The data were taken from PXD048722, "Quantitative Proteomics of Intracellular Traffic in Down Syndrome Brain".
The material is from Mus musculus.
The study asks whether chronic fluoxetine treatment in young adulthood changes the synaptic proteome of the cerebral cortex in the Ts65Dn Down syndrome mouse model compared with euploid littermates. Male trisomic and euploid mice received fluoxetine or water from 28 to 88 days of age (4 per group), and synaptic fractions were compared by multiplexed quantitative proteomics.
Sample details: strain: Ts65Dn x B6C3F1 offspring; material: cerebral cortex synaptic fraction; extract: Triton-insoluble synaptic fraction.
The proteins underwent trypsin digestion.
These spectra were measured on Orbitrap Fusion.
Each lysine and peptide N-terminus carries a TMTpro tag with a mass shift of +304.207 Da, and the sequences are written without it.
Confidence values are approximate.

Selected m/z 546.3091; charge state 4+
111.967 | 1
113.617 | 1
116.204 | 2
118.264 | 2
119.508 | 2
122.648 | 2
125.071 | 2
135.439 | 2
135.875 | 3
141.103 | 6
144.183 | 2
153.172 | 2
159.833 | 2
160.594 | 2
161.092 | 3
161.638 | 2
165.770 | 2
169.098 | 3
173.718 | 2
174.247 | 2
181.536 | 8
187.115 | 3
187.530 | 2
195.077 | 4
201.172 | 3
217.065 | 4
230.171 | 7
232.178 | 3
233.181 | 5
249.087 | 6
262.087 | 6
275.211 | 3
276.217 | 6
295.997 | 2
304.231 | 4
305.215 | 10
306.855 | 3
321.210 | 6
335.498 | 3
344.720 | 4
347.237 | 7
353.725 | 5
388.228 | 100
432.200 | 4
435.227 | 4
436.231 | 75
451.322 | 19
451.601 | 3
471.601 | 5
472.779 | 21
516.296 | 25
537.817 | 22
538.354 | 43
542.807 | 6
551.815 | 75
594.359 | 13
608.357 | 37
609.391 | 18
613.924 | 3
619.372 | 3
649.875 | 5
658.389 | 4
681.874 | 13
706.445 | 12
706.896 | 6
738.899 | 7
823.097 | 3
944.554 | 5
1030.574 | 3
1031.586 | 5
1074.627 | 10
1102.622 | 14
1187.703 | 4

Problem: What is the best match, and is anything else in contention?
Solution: RPISADSAIM[Oxidation]NPASK [99%]

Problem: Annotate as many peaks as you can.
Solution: 451.32 -> y1; 538.35 -> y2; 609.39 -> y3; 706.45 -> y4; 353.73 -> y4^2+; 944.55 -> b6; 472.78 -> b6^2+; 1031.59 -> b7; 516.30 -> b7^2+; 1102.62 -> b8; 551.82 -> b8^2+; 608.36 -> b9^2+; 681.87 -> b10^2+; 738.90 -> b11^2+; 344.72 -> y4-H2O^2+; 542.81 -> b8-H2O^2+; 1074.63 -> a8; 141.10 -> PA-CO internal; 169.10 -> PA internal; 262.09 -> M[Oxidation]N internal; 305.22 -> intact tag

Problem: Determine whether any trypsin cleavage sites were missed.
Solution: No site was missed.

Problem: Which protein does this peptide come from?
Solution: Clathrin heavy chain 1 (Cltc, Q68FD5), residues 64 to 78; number of other genes with the same peptide: 1.